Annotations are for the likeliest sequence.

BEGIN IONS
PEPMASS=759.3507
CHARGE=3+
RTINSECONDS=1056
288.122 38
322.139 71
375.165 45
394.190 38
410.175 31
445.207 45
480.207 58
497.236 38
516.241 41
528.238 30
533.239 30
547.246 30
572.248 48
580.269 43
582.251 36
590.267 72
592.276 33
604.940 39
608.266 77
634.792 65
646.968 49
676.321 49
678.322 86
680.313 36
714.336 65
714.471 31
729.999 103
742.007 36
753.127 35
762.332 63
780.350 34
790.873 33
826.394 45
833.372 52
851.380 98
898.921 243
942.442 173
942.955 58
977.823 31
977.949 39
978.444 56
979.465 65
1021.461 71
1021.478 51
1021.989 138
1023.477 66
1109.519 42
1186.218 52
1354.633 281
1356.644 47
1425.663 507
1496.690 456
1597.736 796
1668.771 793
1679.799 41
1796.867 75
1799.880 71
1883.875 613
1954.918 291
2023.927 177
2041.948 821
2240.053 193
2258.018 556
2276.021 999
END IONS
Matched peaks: 1354.633 is y14, 1425.663 is y15, 1496.690 is y16, 1597.736 is y17, 1668.771 is y18, 1796.867 is y19, 898.921 is y19^2, 1883.875 is y20, 942.442 is y20^2, 1954.918 is y21, 977.949 is y21^2, 2041.948 is y22, 1021.478 is y22^2, 322.139 is b3, 480.207 is b5, 608.266 is b6, 780.350 is b8, 851.380 is b9, 497.236 is y10-H2O^2, 533.239 is y11-NH3^2, 790.873 is y17-NH3^2, 826.394 is y18-NH3^2, 2023.927 is y22-H2O, 375.165 is b4-H2O, 590.267 is b6-H2O, 762.332 is b8-H2O, 833.372 is b9-H2O, 580.269 is a6, 978.444 is y21^2+i
Proposed peptide: AYSASQATAASNAASSSRSTSGSR (fairly high)
Calculated mass: 2275.0425 Da
Error: -5.4 ppm
Measured neutral mass: 2275.030 Da

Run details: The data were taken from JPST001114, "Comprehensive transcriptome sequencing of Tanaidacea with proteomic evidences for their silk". Origin (species): Zeuxo ezoensis. Protease used: trypsin. Acquired on timsTOF Pro.